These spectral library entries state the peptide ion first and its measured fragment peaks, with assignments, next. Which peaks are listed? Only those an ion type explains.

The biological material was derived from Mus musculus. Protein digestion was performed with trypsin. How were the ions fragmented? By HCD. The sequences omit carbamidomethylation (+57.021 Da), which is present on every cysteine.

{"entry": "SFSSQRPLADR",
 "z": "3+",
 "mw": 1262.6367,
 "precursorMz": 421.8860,
 "peaks": [[101.072,7,"imm Q"],[112.087,4,"imm R-NH3"],[120.081,33,"imm F"],[158.093,5,"y1-NH3"],[175.119,30,"y1"],[207.113,83,"a2"],[235.108,11,"b2"],[428.244,4,"y7++"],[471.759,13,"y8++"],[506.270,8,"y9-H2O++"],[515.276,100,"y9++"],[571.321,11,"y5"],[588.810,5,"y10++"]]}
Reliability: 99%

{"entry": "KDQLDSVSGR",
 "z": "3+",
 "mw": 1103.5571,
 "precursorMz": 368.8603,
 "peaks": [[112.087,15,"imm R-NH3"],[158.093,21,"y1-NH3"],[159.113,15,"SV-CO internal"],[175.119,68,"y1"],[187.108,13,"SV internal"],[232.141,16,"y2"],[244.129,8,"b2"],[319.173,100,"y3"],[372.188,14,"b3"],[418.241,14,"y4"],[485.273,11,"b4"],[505.273,21,"y5"],[600.299,12,"b5"],[669.322,8,"b6-H2O"],[687.331,12,"b6"]]}
Reliability: 99%